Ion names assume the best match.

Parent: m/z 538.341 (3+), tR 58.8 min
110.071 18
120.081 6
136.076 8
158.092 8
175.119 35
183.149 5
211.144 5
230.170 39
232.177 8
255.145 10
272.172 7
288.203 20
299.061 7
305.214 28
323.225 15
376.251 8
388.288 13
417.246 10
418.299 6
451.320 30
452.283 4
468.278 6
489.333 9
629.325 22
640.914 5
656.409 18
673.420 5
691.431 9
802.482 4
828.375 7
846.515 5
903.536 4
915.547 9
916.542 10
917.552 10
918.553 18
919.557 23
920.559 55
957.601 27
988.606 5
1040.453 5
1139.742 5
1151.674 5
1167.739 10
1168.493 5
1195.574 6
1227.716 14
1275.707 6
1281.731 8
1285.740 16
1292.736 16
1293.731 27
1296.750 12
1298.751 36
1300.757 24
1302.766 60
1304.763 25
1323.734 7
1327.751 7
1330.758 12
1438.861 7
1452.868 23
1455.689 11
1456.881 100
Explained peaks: 175.12 -> y1 | 656.41 -> y6 | 468.28 -> b1 | 957.60 -> b3 | 1167.74 -> b5 | 640.91 -> b6²⁺ | 158.09 -> y1-NH3 | 1139.74 -> a5 | 136.08 -> Imm-Y | 305.21 -> whole tag
Ranked matches:
  [TMTpro]-YGK[TMTpro]PILASR - 0.90
Calculated mass: 1611.9958 Da; Intensity explained: 15%; Bonds covered: 5 of 8; Source protein: B-TFIID TATA-box binding protein associated factor 1 (Btaf1, E9QAE3); Species: Mus musculus

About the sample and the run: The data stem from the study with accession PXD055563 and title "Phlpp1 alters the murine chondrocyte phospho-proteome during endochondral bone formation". The specimen is from Mus musculus. The peptides come from proteins digested with trypsin. Instrument: Orbitrap Fusion Lumos.